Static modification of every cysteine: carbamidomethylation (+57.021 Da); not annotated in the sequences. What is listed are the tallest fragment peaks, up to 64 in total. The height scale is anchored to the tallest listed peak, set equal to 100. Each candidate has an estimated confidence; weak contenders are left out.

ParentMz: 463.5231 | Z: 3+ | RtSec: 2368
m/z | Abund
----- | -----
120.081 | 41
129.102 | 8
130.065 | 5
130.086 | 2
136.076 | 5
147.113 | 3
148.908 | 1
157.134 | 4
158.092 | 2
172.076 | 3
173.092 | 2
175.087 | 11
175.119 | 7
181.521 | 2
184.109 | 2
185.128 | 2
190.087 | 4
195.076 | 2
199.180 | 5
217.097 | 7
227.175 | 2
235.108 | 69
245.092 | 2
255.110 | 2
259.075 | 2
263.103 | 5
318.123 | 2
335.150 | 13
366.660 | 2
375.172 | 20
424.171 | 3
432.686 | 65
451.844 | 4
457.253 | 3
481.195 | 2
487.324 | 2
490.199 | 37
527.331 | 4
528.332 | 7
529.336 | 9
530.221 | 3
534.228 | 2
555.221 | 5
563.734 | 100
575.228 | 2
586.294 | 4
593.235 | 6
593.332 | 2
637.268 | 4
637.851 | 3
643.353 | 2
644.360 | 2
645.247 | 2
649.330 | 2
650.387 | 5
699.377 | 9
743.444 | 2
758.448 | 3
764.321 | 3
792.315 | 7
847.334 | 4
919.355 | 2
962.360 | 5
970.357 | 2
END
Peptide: DFFDDREECR, probability 0.99
Modified residues: only the fixed ones
Theoretical neutral mass: 1387.5463 Da
Precursor error: +0.9 ppm
Protein: UDP-N-acetylmuramoyl-L-alanyl-D-glutamate--2,6-diaminopimelate ligase MurE homolog, chloroplastic (KIW84_070875, A0A9D4ZSV2)
Location: 720-729
Species: Pisum sativum
Order taken from the database: none
Labelled peaks: {"120.08": "imm(F)", "158.09": "y1-NH3", "175.12": "y1", "235.11": "a2", "245.09": "b2-H2O", "263.10": "b2", "318.12": "y2-NH3", "335.15": "y2", "366.66": "y5-NH3++", "375.17": "y5++", "424.17": "y6-NH3++", "432.69": "y6++", "481.20": "y7-H2O++", "490.20": "y7++", "530.22": "internal DREE", "534.23": "internal FDDR", "555.22": "y8-NH3++", "563.73": "y8++", "575.23": "y4-H2O", "593.24": "y4", "637.27": "y9++", "847.33": "y6-NH3", "962.36": "y7-NH3"}

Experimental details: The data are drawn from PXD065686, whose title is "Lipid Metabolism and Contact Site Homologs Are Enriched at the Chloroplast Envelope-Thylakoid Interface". The sample derives from Lathyrus oleraceus. Sample conditions: material: chloroplast membrane fraction; extract: sucrose gradient membrane fraction, in-gel tryptic digest. Digestion: trypsin. The experiment used Orbitrap Eclipse as its mass spectrometer.